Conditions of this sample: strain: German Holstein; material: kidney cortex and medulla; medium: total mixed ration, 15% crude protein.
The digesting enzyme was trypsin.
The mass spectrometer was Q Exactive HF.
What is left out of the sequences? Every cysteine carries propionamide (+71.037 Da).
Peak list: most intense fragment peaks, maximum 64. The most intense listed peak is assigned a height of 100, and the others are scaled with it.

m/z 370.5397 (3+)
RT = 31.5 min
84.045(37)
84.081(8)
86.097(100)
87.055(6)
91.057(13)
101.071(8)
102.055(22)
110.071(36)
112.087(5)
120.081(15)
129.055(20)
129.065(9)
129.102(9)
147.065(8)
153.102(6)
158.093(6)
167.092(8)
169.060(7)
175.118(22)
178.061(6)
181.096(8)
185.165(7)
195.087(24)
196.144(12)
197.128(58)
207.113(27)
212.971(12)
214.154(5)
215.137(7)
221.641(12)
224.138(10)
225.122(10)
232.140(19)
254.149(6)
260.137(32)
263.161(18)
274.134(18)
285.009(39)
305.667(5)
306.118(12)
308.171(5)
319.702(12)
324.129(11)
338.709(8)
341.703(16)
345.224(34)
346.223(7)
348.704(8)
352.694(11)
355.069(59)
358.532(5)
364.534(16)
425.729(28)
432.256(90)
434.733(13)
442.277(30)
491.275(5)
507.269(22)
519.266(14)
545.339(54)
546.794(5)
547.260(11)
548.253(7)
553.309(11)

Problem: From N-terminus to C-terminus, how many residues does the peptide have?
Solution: Residues: 10.

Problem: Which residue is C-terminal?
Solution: Arginine, symbol R.

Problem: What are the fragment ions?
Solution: 175.12 (y1); 232.14 (y2); 345.22 (y3); 432.26 (y4); 545.34 (y5); 341.70 (y6(2+)); 434.73 (y8(2+)); 491.28 (y9(2+)); 158.09 (y1-17); 425.73 (y8-18(2+)); 224.14 (b2-18); 225.12 (b2-17); 547.26 (b5-18); 274.13 (b5-18(2+)); 101.07 (a1); 214.15 (a2); 364.53 (p-18(3+)); 167.09 (int GH-28); 195.09 (int GH); 306.12 (int EGH-18); 308.17 (int GHL); 324.13 (int EGH); 84.05 (immonium E-18); 86.10 (immonium L/I); 102.06 (immonium E); 110.07 (immonium H); 112.09 (immonium R-17)

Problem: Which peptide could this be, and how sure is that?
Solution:
  QLEGHLSLGR: 0.99